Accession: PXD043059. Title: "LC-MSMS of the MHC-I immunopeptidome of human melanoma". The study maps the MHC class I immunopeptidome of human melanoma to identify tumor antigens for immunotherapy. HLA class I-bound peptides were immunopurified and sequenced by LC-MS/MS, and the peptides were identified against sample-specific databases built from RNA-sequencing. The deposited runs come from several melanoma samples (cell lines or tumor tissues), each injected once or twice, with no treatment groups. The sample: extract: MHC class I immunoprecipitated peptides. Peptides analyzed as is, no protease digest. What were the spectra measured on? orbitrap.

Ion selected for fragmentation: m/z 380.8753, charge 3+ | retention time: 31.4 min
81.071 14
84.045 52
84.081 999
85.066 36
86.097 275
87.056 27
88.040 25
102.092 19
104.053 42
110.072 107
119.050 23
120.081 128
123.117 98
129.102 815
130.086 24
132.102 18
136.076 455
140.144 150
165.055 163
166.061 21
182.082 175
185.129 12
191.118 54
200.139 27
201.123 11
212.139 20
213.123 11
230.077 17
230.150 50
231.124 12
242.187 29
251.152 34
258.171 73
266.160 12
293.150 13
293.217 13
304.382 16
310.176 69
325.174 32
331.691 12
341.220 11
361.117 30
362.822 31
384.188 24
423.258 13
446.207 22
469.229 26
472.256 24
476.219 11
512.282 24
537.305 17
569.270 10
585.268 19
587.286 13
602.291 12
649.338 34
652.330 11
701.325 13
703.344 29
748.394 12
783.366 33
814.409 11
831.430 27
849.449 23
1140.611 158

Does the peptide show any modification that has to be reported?
No modifications to list.

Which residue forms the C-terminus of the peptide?
Tyrosine, symbol Y.

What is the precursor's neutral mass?
Using (m/z − 1.00728) × 3, the mass is 1139.604 Da.

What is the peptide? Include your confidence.
KTKMDNLKY
How sure: confident, 99%

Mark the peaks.
y1 = 182.082, y2 = 310.176, y3 = 423.258, y4 = 537.305, y5 = 652.330, y6 = 783.366, b2 = 230.150, b7 = 831.430, y2-NH3 = 293.150, b2-H2O = 212.139, b2-NH3 = 213.123, b3-NH3 = 341.220, b4-NH3 = 472.256, b5-NH3 = 587.286, b6-NH3 = 701.325, b7-NH3 = 814.409, precursor = 1140.611, internal MDN = 361.117, internal TKMD = 476.219, Imm-K-NH3 = 84.081, Imm-L/I = 86.097, Imm-N = 87.056, Imm-D = 88.040, Imm-M = 104.053, Imm-Y = 136.076

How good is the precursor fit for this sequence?
From the calculated m/z, 380.8742, an error of +2.8 ppm follows.